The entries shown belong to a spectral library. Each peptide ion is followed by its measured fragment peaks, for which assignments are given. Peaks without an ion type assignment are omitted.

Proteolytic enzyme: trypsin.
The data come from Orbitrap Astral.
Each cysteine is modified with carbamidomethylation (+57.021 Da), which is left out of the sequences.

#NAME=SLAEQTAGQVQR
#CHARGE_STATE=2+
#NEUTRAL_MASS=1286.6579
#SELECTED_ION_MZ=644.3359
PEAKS
173.128;100 [a2]|201.087;46 [internal-AE]|201.123;69 [b2]|272.160;78 [b3]|587.325;66 [y5]|658.362;52 [y6]|759.411;95 [y7]|887.467;61 [y8]|1016.509;39 [y9]|1087.550;46 [y10]
How sure: 99%

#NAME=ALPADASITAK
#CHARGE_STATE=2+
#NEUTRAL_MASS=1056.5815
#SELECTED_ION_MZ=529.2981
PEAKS
129.102;4 [y1-H2O]|130.086;3 [y1-NH3]|141.102;19 [internal-PA-CO]|147.113;7 [y1]|157.133;43 [a2]|169.097;17 [internal-PA]|185.128;14 [b2]|218.150;4 [y2]|284.123;10 [internal-PAD]|319.197;8 [y3]|
355.160;6 [internal-PADA]|428.232;3 [y9-H2O 2+]|437.237;100 [y9 2+]|442.192;3 [internal-PADAS]|519.312;5 [y5]|590.349;9 [y6]|705.376;26 [y7]|758.400;3 [y8-H2O]|776.413;29 [y8]|873.466;26 [y9]
How sure: 99%

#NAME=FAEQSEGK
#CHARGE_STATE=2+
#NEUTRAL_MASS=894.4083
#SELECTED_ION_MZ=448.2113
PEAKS
120.081;100 [imm(F)]|129.102;19 [y1-H2O]|147.113;4 [y1]|186.123;4 [y2-H2O]|191.118;37 [a2]|204.134;15 [y2]|219.112;22 [b2]|240.097;5 [internal-EQ-H2O]|258.108;5 [internal-EQ]|315.166;4 [y3-H2O]|
333.176;7 [y3]|348.154;5 [b3]|420.208;20 [y4]|530.256;3 [y5-H2O]|531.240;6 [y5-NH3]|548.267;9 [y5]|659.298;14 [y6-H2O]|677.309;43 [y6]|748.345;37 [y7]
How sure: 99%

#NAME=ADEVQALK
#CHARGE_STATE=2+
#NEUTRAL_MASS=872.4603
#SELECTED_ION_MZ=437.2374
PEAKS
129.102;23 [y1-H2O]|130.086;12 [y1-NH3]|147.112;38 [y1]|159.076;57 [a2]|187.071;100 [b2]|217.081;13 [internal-DE-CO]|245.076;16 [internal-DE]|260.196;25 [y2]|298.102;11 [b3-H2O]|299.171;11 [internal-VQA]|
316.113;38 [b3]|331.233;55 [y3]|428.213;18 [internal-EVQA]|441.281;14 [y4-H2O]|442.265;32 [y4-NH3]|459.291;37 [y4]|543.240;14 [b5]|558.359;79 [y5]|669.391;11 [y6-H2O]|687.402;87 [y6]|
802.428;64 [y7]
How sure: 99%